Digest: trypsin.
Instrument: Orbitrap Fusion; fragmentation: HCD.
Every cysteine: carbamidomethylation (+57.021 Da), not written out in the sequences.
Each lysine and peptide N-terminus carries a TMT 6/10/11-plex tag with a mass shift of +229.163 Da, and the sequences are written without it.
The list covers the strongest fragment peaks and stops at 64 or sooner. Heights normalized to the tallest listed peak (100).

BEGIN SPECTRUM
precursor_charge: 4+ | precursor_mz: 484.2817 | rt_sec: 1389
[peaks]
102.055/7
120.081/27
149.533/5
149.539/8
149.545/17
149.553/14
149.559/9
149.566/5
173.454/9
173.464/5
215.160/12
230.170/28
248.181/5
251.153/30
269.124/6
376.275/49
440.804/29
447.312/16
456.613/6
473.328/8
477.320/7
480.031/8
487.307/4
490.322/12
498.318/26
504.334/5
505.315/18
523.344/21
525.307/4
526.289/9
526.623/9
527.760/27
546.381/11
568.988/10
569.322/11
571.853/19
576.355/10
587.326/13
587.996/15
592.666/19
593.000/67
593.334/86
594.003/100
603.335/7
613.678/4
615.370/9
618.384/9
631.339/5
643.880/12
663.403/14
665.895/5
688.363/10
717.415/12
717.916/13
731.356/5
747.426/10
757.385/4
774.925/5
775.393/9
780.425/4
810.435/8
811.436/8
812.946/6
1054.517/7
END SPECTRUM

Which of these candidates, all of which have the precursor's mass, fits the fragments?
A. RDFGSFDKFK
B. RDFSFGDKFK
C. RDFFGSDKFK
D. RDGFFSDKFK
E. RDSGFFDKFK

It's A: RDFGSFDKFK.

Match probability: 0.99
Annotation: 376.275 (y1), 523.344 (y2), 440.804 (y3++), 498.318 (y4++), 571.853 (y5++), 615.370 (y6++), 643.880 (y7++), 717.415 (y8++), 774.925 (y9++), 251.153 (b2++), 1054.517 (b7), 527.760 (b7++), 631.339 (b3-NH3), 688.363 (b4-NH3), 775.393 (b5-NH3), 480.031 (parent-NH3++++), 120.081 (imm(F)), 230.170 (whole tag), 717.916 (y8++ isotope)